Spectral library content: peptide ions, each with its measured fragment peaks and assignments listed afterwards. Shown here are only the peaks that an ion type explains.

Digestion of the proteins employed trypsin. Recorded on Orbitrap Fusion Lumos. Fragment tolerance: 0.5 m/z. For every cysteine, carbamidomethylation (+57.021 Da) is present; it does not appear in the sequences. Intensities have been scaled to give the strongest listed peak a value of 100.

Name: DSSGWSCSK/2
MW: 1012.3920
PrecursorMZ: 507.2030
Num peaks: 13
129.12 20 y1-H2O
147.12 22 y1
159.14 47 imm W
175.12 100 a2
216.07 21 y2-H2O
234.13 22 y2
272.13 42 b3-H2O
394.11 42 y3
481.20 92 y4
498.45 11 prec-H2O(2+)
667.19 46 y5
724.23 81 y6
811.31 76 y7
How sure: near certain, 99%